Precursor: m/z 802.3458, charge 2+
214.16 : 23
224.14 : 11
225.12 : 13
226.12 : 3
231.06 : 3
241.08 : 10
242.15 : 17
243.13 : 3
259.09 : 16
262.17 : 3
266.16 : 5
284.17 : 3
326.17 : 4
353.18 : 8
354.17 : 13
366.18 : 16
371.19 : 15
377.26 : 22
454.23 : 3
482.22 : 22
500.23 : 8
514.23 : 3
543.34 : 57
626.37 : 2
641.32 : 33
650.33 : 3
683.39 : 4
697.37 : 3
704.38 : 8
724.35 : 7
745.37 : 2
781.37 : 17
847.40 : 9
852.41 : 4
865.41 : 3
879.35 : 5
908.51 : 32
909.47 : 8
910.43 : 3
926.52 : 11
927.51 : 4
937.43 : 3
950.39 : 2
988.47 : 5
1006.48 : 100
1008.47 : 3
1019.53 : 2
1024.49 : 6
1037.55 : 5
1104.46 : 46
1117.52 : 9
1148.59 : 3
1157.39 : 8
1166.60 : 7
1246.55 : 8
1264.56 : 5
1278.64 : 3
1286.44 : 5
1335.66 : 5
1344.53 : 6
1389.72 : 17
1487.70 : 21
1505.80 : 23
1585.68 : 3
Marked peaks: 1006.48 y10-H3PO4; 543.34 y5-H3PO4; 1104.46 y10; 641.32 y5; 214.16 a2; 482.22 b4-H2O; 377.26 y3; 242.15 b2; 781.37 y7-H3PO4; 259.09 int. EE; 371.19 b3; 354.17 b3-NH3; 225.12 b2-NH3; 224.14 b2-H2O; 241.08 int. EE-H2O; 353.18 b3-H2O; 500.23 b4; 724.35 y6-H3PO4; 1344.53 y12-H2O; 1264.56 y12-H3PO4; 879.35 y7; 852.41 y8-H3PO4; 243.13 int. LE; 226.12 int. PGA; 865.41 b9-H3PO4; 950.39 y8
Ranked matches:
* QLEEPGAGT(ph)PS(ph)PVR(+6) (0.99)
Elemental formula: C55[13C]6H102N18O28P2 | Calculated mass: 1602.6787 Da | Matched intensity: 64% | Residues the ladder does not order: Q1-L2, P5-G6, G8-T9, P10-S11, P12-R14

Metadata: The sample comes from Homo sapiens. Cleavage enzyme: trypsin. The measurements were made on Q Exactive HF-X. Peaks come from MaxQuant's processed lists, in which most multiply charged fragments are given as 1+.